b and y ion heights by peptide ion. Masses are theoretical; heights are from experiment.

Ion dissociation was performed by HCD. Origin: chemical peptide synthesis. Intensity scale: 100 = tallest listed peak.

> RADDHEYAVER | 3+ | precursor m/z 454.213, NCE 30
637.330, 100 y5;
298.133, 99 b5²⁺;
362.654, 96 b6²⁺;
458.199, 90 b4;
474.267, 71 y4;
766.373, 44 y6;
595.258, 39 b5;
175.119, 28 y1;
403.230, 28 y3;
444.186, 28 b7²⁺;
343.172, 26 b3;
479.704, 20 b8²⁺;
304.162, 13 y2;
452.220, 13 y7²⁺;
509.733, 13 y8²⁺;
724.301, 10 b6;
602.765, 3 y10²⁺;
319.169, 2 y5²⁺;
529.239, 2 b9²⁺;
593.760, 2 b10²⁺;
228.146, 1 b2;
237.637, 1 y4²⁺

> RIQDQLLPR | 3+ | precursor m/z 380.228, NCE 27
272.172, 100 y2;
385.256, 84 y3;
498.340, 74 y4;
641.337, 64 b5;
513.278, 51 b4;
398.251, 32 b3;
270.192, 31 b2;
175.119, 24 y1;
754.421, 24 b6;
626.398, 5 y5;
193.132, 4 y3²⁺;
257.143, 4 b4²⁺;
741.425, 4 y6;
136.589, 3 y2²⁺;
199.629, 3 b3²⁺;
321.172, 3 b5²⁺;
377.714, 1 b6²⁺

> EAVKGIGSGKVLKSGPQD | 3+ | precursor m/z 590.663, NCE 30
744.389, 100 y7;
671.870, 93 y14²⁺;
201.087, 90 b2;
735.917, 76 y15²⁺;
843.457, 63 y8;
631.305, 47 y6;
513.801, 46 b11²⁺;
785.452, 45 y16²⁺;
134.045, 33 y1;
359.156, 29 y3;
570.343, 23 b12²⁺;
503.210, 22 y5;
586.817, 22 y12²⁺;
598.356, 19 b6;
300.155, 17 b3;
799.431, 14 b9;
927.526, 13 b10;
416.178, 12 y4;
464.267, 12 b10²⁺;
485.272, 12 b5;
706.417, 11 b15²⁺;
486.280, 10 y9²⁺;
262.103, 8 y2;
514.790, 8 y10²⁺;
558.306, 8 y11²⁺;
643.359, 8 y13²⁺;
634.390, 7 b13²⁺;
742.409, 7 b8;
655.377, 6 b7;
422.232, 5 y8²⁺;
818.973, 5 b17²⁺;
428.250, 4 b4;
677.906, 4 b14²⁺;
754.943, 4 b16²⁺;
1172.627, 4 y12;
971.552, 2 y9;
1028.573, 2 y10

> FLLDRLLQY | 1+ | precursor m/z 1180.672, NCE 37
261.160, 100 b2;
692.409, 93 y5;
645.372, 62 b5;
374.244, 29 b3;
999.599, 21 b8;
489.271, 19 b4;
871.540, 15 b7;
758.456, 13 b6;
807.436, 11 y6;
310.140, 6 y2;
920.520, 5 y7;
1033.604, 4 y8;
423.224, 3 y3

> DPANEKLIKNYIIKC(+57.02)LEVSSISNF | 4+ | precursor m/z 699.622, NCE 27
166.086, 100 y1;
700.383, 46 b12²⁺;
772.747, 42 b20³⁺;
280.129, 38 y2;
756.925, 35 b13²⁺;
714.726, 31 b18³⁺;
839.452, 30 b22³⁺;
1158.617, 24 b20²⁺;
681.703, 21 b17³⁺;
743.736, 21 b19³⁺;
367.161, 20 y3;
1071.585, 20 b18²⁺;
810.442, 18 b21³⁺;
1022.051, 18 b17²⁺;
881.473, 13 b8;
643.841, 10 b11²⁺;
1115.101, 10 b19²⁺;
698.861, 8 y12²⁺;
768.389, 7 b7;
877.467, 7 b23³⁺;
755.403, 6 y13²⁺;
957.529, 6 b16²⁺;
958.003, 6 y16²⁺;
284.124, 4 b3;
505.287, 4 b9²⁺;
527.210, 4 b5;
676.699, 4 y17³⁺;
820.972, 4 b14²⁺;
1014.545, 4 y17²⁺;
213.087, 3 b2;
480.245, 3 y4;
562.309, 3 b10²⁺;
638.689, 3 b16³⁺;
398.167, 1 b4;
567.277, 1 y5

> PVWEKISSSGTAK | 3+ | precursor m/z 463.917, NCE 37
637.315, 100 y7;
147.113, 72 y1;
197.128, 46 b2;
750.399, 39 y8;
550.283, 34 y6;
878.494, 30 y9;
218.150, 29 y2;
463.251, 28 y5;
464.250, 22 b8²⁺;
512.250, 19 b4;
1007.537, 17 y10;
376.219, 16 y4;
383.208, 16 b3;
319.198, 11 y3;
597.312, 7 y11²⁺

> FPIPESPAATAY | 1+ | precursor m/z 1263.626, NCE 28
906.420, 100 y9;
593.293, 43 y6;
671.340, 24 b6;
910.467, 19 b9;
1082.552, 15 b11;
680.325, 14 y7;
1011.515, 12 b10;
584.308, 10 b5;
839.430, 10 b8;
358.213, 8 b3;
1019.504, 7 y10;
245.128, 6 b2;
1116.557, 4 y11;
455.265, 3 b4;
768.393, 2 b7;
425.203, 1 y4

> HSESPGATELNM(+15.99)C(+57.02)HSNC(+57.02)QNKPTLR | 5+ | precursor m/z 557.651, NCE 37
486.303, 100 y4;
441.173, 49 b4;
595.247, 48 b6;
225.098, 27 b2;
175.119, 16 y1;
609.306, 16 y10²⁺;
677.836, 15 y11²⁺;
666.284, 14 b7;
728.441, 14 y6;
614.398, 13 y5;
354.141, 10 b3;
757.851, 10 y12²⁺;
888.390, 7 y14²⁺;
1217.606, 7 y10;
389.251, 6 y3;
592.596, 6 y14³⁺;
630.291, 6 y15³⁺;
243.655, 5 y4²⁺;
1016.531, 5 y8;
554.582, 4 y13³⁺;
831.369, 4 y13²⁺;
1130.573, 4 y9;
269.616, 3 b5²⁺;
508.769, 3 y8²⁺;
565.790, 3 y9²⁺;
896.374, 3 b9;
288.203, 2 y2;
298.127, 2 b6²⁺;
307.703, 2 y5²⁺;
364.724, 2 y6²⁺;
384.170, 2 b8²⁺;
505.570, 2 y12³⁺;
767.332, 2 b8;
944.932, 2 y15²⁺;
706.987, 1 y17³⁺;
1354.664, 1 y11

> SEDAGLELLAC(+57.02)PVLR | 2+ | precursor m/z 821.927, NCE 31
715.392, 100 y6;
1070.603, 95 y9;
828.476, 89 y7;
941.560, 83 y8;
644.355, 52 y5;
1240.708, 44 y11;
332.109, 41 b3;
484.324, 34 y4;
1183.687, 20 y10;
217.082, 18 b2;
175.119, 16 y1;
460.167, 12 b5;
702.294, 10 b7;
573.251, 9 b6;
1426.772, 9 y13;
1311.745, 8 y12;
403.146, 6 b4;
815.378, 6 b8;
288.203, 5 y2;
928.462, 2 b9

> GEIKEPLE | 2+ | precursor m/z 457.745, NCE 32
148.060, 100 y1;
358.197, 75 y3;
557.293, 69 b5;
654.346, 59 b6;
187.071, 46 b2;
615.335, 34 y5;
728.419, 27 y6;
261.145, 20 y2;
428.250, 14 b4;
767.430, 14 b7;
300.155, 10 b3;
487.240, 10 y4;
327.676, 5 b6²⁺

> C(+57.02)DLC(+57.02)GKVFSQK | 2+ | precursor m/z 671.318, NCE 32
276.065, 100 b2;
389.149, 49 b3;
953.487, 48 y8;
793.457, 45 y7;
509.272, 30 y4;
362.203, 29 y3;
533.789, 29 y9²⁺;
147.113, 28 y1;
608.340, 22 y5;
1066.571, 22 y9;
477.247, 15 y8²⁺;
833.364, 15 b7;
591.303, 12 y10²⁺;
980.433, 12 b8;
549.180, 10 b4;
275.171, 9 y2;
734.296, 7 b6;
736.435, 6 y6;
1181.598, 5 y10;
606.201, 4 b5;
1195.523, 4 b10